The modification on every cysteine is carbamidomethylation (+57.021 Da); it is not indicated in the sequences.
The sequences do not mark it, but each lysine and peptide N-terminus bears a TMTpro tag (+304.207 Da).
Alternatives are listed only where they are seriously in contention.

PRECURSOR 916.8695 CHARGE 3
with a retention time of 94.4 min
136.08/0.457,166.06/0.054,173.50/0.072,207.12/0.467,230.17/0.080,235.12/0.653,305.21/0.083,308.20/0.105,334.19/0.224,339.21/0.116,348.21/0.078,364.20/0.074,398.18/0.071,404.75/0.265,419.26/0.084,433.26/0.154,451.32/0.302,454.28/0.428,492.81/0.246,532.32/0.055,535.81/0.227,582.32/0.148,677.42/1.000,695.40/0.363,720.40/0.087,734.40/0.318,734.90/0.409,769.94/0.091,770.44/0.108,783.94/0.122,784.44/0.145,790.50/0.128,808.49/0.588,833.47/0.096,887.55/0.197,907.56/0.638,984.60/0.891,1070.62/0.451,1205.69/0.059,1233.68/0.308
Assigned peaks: 136.08 immonium Y | 207.12 internal-PH-CO | 235.12 internal-PH | 305.21 cleaved tag | 308.20 internal-PPL | 334.19 internal-PHV | 339.21 y3++ | 398.18 internal-YPH | 419.26 b1 | 433.26 internal-PHVV | 451.32 y1 | 492.81 y6++ | 532.32 internal-PHVVV | 582.32 b2 | 677.42 y3 | 695.40 b3 | 734.40 b9++ | 734.90 b9++ M+1 | 783.94 b10++ | 784.44 b10++ M+1 | 790.50 y4 | 808.49 b4 | 833.47 b11++ | 887.55 y5 | 907.56 b5 | 984.60 y6 | 1070.62 b6 | 1205.69 a7 | 1233.68 b7
Possible peptides:
* NYLLVYYPHVVVPPLPEK (prob. 0.99)
Mods: only the fixed ones
Elemental formula: C122[13C]14H208N24[15N]4O31

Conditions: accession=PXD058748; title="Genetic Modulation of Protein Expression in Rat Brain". The sample derives from Rattus norvegicus. Recorded for this sample: material: whole brain. Protease used: trypsin. The instrument was Orbitrap Fusion, and the fragmentation method was HCD.